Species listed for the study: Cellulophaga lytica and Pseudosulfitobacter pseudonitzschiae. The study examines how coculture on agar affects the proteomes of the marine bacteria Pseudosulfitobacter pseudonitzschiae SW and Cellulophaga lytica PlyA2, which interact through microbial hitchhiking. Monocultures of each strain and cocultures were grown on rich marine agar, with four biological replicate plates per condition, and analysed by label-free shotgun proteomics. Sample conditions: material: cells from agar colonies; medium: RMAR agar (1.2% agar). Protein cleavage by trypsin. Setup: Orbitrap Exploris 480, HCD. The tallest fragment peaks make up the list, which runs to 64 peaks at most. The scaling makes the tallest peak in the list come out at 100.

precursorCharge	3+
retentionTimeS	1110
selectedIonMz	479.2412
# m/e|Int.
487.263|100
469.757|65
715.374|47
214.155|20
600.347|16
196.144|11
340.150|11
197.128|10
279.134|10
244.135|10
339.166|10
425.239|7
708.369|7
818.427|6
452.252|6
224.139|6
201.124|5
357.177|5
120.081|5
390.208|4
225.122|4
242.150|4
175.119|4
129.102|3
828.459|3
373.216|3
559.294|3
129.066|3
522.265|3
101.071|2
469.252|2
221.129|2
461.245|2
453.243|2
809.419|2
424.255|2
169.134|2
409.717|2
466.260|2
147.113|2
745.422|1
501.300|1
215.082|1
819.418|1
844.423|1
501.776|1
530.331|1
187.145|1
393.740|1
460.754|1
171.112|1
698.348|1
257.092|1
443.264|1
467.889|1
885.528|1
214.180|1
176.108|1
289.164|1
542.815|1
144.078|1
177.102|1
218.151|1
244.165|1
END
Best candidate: NGFDAITTDKPEK 80%
Observed mass: 1434.702 Da
Peak labels:
ion	m/z
y1	147.113
y4	501.300
y7	818.427
y7^2+	409.717
y8^2+	466.260
y9^2+	501.776
y10^2+	559.294
y1-H2O	129.102
y4-H2O^2+	242.150
a2	144.078
immonium F	120.081